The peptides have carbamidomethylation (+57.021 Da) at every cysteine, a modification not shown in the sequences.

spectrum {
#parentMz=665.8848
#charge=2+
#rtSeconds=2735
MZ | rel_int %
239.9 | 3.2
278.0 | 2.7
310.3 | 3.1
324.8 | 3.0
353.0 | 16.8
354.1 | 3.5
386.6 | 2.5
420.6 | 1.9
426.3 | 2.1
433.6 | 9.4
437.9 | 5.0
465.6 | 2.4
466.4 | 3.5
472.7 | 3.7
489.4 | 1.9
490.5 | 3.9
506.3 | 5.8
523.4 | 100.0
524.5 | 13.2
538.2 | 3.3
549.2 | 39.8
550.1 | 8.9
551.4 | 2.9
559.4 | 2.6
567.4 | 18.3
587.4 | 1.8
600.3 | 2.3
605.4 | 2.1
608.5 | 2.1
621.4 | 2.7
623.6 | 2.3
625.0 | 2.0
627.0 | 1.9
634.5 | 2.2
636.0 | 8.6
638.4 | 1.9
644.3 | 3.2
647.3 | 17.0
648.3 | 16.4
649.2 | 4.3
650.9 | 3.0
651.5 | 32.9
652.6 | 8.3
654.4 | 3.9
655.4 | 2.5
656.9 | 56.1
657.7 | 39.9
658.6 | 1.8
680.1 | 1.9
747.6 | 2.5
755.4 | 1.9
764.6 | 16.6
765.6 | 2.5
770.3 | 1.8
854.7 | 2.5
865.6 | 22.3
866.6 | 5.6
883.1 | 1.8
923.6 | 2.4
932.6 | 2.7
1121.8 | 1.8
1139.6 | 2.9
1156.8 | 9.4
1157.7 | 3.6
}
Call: [Gln->pyro-Glu]-QQLLTLKPNHR 99%
Elemental formula: C59H99N19O16; Theoretical neutral mass: 1329.7517 Da; Error: +2.5 ppm; Share of listed intensity explained: 56%; Bond coverage: 6 of 10; Measured neutral mass: 1329.755 Da
Annotation: [(426.3, "y3"), (433.6, "y7++"), (466.4, "b4"), (506.3, "y4-NH3"), (523.4, "y4"), (524.5, "y4 iso1"), (567.4, "b5"), (634.5, "y5-NH3"), (651.5, "y5"), (652.6, "y5 iso1"), (656.9, "precursor-H2O++"), (747.6, "y6-NH3"), (764.6, "y6"), (765.6, "y6 iso1"), (865.6, "y7"), (866.6, "y7 iso1"), (1156.8, "b10"), (1157.7, "b10 iso1")]

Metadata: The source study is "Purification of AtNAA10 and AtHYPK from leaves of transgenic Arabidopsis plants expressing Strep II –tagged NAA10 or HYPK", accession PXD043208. The sample material stems from Arabidopsis thaliana. Strep II-tagged NAA10 (in Col-0 background) and HYPK (in hypk-3 mutant background) were expressed in transgenic Arabidopsis, and the tagged proteins were affinity-purified from leaves of six-week-old short-day soil-grown plants to identify interaction partners of the N-terminal acetyltransferase A complex by mass spectrometry. The sample: material: leaf; time: 6 weeks after germination; medium: soil, short-day; extract: Strep-Tactin XT affinity pull-down eluate. Proteins were subjected to digestion with trypsin. Tandem mass spectra were obtained on Q Exactive HF by means of CID fragmentation. The fragment scans are low resolution (about ±0.5 m/z).